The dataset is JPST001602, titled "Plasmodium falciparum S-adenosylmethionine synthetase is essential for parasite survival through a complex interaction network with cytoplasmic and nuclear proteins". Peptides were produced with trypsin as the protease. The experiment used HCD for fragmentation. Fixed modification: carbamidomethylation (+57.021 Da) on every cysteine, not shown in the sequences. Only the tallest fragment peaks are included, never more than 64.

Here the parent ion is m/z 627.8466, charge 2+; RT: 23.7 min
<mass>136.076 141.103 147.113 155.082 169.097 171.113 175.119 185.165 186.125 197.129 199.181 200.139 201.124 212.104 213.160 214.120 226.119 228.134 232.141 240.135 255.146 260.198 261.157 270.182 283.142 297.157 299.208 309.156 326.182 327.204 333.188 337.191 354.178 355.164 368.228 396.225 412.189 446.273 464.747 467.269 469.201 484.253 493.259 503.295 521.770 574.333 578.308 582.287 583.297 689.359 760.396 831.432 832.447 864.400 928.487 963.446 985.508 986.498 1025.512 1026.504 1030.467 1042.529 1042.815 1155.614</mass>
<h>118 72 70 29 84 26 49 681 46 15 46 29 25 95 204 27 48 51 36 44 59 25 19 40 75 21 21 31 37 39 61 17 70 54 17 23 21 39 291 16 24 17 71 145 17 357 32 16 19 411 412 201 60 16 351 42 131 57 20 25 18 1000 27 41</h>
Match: VLGGPAADAGLTGR
Chance of being right: 99%
Modified residues: none; Molecular formula: C53H91N17O18; Calculated mass: 1253.6728 Da; Error: +4.7 ppm; Intensity explained: 84%; Bonds covered: 13 of 13; Precursor neutral mass: 1253.679 Da; Cleavage: one end was not made by the enzyme
Peaks accounted for: 175.119 [y1] | 232.141 [y2] | 333.188 [y3] | 446.273 [y4] | 503.295 [y5] | 574.333 [y6] | 689.359 [y7] | 760.396 [y8] | 831.432 [y9] | 928.487 [y10] | 464.747 [y10^2] | 985.508 [y11] | 493.259 [y11^2] | 1042.529 [y12] | 521.770 [y12^2] | 1155.614 [y13] | 578.308 [y13^2] | 213.160 [b2] | 270.182 [b3] | 327.204 [b4] | 484.253 [y11-H2O^2] | 1025.512 [y12-NH3] | 185.165 [a2] | 299.208 [a4] | 141.103 [int(PA-CO)] | 155.082 [int(GP)] | 169.097 [int(PA)] | 171.113 [int(LG)] | 212.104 [int(GGP)] | 226.119 [int(GPA)] | 228.134 [int(LGG)] | 240.135 [int(PAA)] | 283.142 [int(GGPA)] | 297.157 [int(GPAA)] | 355.164 [int(PAAD)]